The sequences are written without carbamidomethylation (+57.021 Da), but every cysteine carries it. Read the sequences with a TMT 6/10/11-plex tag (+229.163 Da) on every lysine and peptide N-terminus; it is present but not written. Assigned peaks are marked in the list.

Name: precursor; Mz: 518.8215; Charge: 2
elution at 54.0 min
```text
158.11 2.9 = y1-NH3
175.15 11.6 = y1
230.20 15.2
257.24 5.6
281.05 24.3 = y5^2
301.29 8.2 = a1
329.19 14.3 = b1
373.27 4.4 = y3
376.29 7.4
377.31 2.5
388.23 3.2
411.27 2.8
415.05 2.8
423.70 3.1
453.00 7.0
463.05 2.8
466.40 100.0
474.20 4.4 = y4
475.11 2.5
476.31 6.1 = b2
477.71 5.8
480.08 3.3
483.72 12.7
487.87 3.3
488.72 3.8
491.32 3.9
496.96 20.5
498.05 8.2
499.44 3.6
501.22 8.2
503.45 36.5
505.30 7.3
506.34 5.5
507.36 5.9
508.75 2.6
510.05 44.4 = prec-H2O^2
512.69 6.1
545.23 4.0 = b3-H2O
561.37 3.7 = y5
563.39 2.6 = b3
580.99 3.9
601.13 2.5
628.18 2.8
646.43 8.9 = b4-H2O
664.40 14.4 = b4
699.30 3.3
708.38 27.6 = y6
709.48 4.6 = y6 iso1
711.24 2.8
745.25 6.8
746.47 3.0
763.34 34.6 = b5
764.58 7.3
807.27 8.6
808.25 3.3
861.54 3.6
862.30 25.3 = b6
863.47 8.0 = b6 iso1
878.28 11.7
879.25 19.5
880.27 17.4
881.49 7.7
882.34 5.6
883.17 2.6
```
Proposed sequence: VFSTVVR
Confidence: high, 99%
Not ruled out: none in contention
PTMs: only the fixed ones; Molecular formula: C45[13C]4H82N11[15N]O12; Precursor mass error: +0.5 ppm; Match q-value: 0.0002; Source protein: Serine/threonine-protein kinase SMG1 (SMG1, Q96Q15); Residues: 404-410; Observed mass: 1035.628 Da; Stretches of unproven order: none

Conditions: The material is from Homo sapiens. Sample details: run type: fraction series; material: hiPSC-derived pancreatic endocrine cells and adult pancreatic islets (mixed in TMT pool); extract: basic pH reversed-phase peptide fraction. Cleaved with trypsin. The peptide ions were fragmented by CID; the mass spectrometer was Orbitrap Fusion. Fragments were measured at unit resolution, so match them within 0.5 m/z.